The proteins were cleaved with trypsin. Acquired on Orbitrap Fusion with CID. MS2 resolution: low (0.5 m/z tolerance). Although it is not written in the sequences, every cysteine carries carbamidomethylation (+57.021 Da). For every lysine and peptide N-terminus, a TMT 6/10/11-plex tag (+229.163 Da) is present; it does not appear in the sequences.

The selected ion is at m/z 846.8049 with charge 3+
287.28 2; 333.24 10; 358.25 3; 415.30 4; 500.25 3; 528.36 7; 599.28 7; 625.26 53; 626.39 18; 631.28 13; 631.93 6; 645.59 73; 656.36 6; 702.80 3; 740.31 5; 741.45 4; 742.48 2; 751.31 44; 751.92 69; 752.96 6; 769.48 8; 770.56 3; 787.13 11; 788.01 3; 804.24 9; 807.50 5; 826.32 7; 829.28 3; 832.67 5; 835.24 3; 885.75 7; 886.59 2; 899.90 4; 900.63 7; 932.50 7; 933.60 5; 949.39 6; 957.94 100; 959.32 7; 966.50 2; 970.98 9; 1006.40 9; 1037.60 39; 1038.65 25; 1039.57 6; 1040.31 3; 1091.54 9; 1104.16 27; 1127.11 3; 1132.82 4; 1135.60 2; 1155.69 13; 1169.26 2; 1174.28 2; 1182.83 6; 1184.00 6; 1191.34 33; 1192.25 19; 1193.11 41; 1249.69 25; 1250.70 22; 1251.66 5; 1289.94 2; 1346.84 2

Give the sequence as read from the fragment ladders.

With m/z 846.8049 and charge 3+, the precursor has a neutral mass of 2537.393 Da.

From a start of water plus a proton (19.018), the y ions read from the C-terminal end:
y? 333.24: +314.22 = a gap (could be Q + W, in either order)
y? 625.26: +292.02 = a gap (could be E + Y, in either order)
y? 740.31: +115.05 = D
y? 966.50: +226.19 = a gap (could be E + P, or L/I + L/I, in either order)
y? 1037.60: +71.10 = A
y? 1249.69: +212.09 = a gap (could be D + P, or L/I + V, in either order)
Between the last y ion and the whole peptide (MH+): 1288.71 = a gap, left open

The b ladder begins at 1.007 (a proton) and is read from the N-terminus:
b1 287.28: +286.27 = G with the terminal +229.16
b2 358.25: +70.97 = A
b3 415.30: +57.05 = G
b4 528.36: +113.06 = L/I
b5 599.28: +70.92 = A
b6 656.36: +57.08 = G
b7 769.48: +113.12 = L/I
b8 932.50: +163.02 = Y
b9 1289.94: +357.44 = K(+229.16)

Result: GAGLAGLYK[212.09 Da]A[226.19 Da]D[292.02 Da][314.22 Da], incomplete where a mass is shown. Any L could be I.

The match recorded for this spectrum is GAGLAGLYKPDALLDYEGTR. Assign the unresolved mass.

PD weighs 212.080, for the gap of 212.09.
LL weighs 226.168, for the gap of 226.19.
YE weighs 292.106, for the gap of 292.02.
GTR weighs 314.170, for the gap of 314.22.
The peptide's calculated mass is 2537.390 Da.

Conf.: near certain
Assigned peaks:
m/z 957.94: b15++
m/z 645.59: b9++
m/z 625.26: y5+
m/z 1037.60: y9+
m/z 1249.69: y11+
m/z 1038.65: y9+ M+1
m/z 1250.70: y11+ M+1
m/z 626.39: y5+ M+1
m/z 787.13: b12++
m/z 333.24: y3+
m/z 804.24: y12++
m/z 1006.40: y16++
m/z 970.98: y15++
m/z 1091.54: y18++
m/z 769.48: b7+
m/z 932.50: b8+
m/z 599.28: b5+
m/z 528.36: b4+
m/z 885.75: y13++
m/z 1182.83: b19++
m/z 656.36: b6+
m/z 933.60: b8+ M+1
m/z 740.31: y6+
m/z 415.30: b3+
m/z 770.56: b7+ M+1
m/z 358.25: b2+
m/z 966.50: y8+
m/z 287.28: b1+
m/z 1289.94: b9+